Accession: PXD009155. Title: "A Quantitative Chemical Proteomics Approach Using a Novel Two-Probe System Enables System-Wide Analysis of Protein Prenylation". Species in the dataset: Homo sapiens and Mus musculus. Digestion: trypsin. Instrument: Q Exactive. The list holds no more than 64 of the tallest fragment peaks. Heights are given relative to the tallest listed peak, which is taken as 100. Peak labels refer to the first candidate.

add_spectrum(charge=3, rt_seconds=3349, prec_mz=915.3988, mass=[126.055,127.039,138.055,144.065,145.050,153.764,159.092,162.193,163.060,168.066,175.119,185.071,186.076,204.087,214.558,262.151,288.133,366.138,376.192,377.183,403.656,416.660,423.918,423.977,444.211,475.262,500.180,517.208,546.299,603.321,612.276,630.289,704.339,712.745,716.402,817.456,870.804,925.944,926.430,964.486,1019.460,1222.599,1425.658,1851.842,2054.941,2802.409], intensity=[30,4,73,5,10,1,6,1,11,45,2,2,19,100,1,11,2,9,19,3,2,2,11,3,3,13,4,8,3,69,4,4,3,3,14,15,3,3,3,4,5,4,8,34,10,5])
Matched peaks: 175.119 -> y(1) +R | 262.151 -> y(2) +S | 376.192 -> y(3) +N | 475.262 -> y(4) +V | 546.299 -> y(5) +A | 603.321 -> y(6) +G | 716.402 -> y(7) +I | 817.456 -> y(8) +T | 964.486 -> y(9) +M(+15.99) | 1222.599 -> y(12) +GSN | 288.133 -> b(2) +WT | 517.208 -> b(4) +ND | 630.289 -> b(5) +L | 500.180 -> b(4)-17 | 138.055 -> oxonium HexNAc fragment | 144.065 -> oxonium HexNAc fragment | 168.066 -> oxonium HexNAc-2H2O | 186.076 -> oxonium HexNAc-H2O | 204.087 -> oxonium HexNAc | 366.138 -> oxonium HexHexNAc | 926.430 -> Y0^2+ | 1851.842 -> Y0 | 2054.941 -> Y1 | 444.211 -> TNDL internal | 159.092 -> immonium W
Call: WTNDLGSN(+892.32)M(+15.99)TIGAVNSR (prob. 0.90)
Chemical formula: C110H178N26O53S | From protein: Avidin (AVD, P02701) | Protein positions: 34-50 | Precursor neutral mass: 2743.175 Da